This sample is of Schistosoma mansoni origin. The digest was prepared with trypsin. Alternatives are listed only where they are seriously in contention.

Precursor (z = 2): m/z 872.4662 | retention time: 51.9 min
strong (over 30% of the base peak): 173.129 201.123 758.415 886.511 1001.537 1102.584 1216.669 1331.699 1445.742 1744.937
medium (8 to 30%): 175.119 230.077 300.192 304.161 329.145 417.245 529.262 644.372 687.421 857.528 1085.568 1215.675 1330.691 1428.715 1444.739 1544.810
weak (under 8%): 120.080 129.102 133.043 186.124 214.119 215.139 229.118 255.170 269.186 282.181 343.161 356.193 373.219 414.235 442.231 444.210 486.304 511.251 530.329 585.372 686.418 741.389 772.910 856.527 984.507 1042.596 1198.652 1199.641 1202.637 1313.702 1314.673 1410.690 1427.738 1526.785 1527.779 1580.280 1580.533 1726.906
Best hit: SLVNDLTDKNNLLER [confident]
PTMs: none
Formula: C73H126N22O27
Calculated monoisotopic mass: 1742.9163 Da
Explained intensity: 58%
Order taken from the database: S1-L2
Annotated peaks: 173.129 = a2; 175.119 = y1; 186.124 = VN-28 internal; 201.123 = b2; 214.119 = VN internal; 215.139 = LT internal; 229.118 = DL internal; 230.077 = ND internal; 282.181 = b3-18; 300.192 = b3; 304.161 = y2; 329.145 = VND internal; 343.161 = NDL internal; 414.235 = b4; 417.245 = y3; 442.231 = LVND internal; 444.210 = NDLT internal; 511.251 = b5-18; 529.262 = b5; 530.329 = y4; 644.372 = y5; 741.389 = y6-17; 758.415 = y6; 886.511 = y7; 984.507 = y8-17; 1001.537 = y8; 1085.568 = y9-17; 1102.584 = y9; 1198.652 = y10-17; 1215.675 = y10; 1330.691 = y11; 1444.739 = y12; 1526.785 = y13-17; 1527.779 = y13-17 13C
Probable co-eluting peptide: ADC[Carbamidomethyl]LDKSDEGSSFC[Carbamidomethyl]NAGLTVIPTR, charge 3, m/z 871.74; its peaks: 373.219 = y3; 486.304 = y4; 585.372 = y5; 686.418 = y6; 856.527 = y8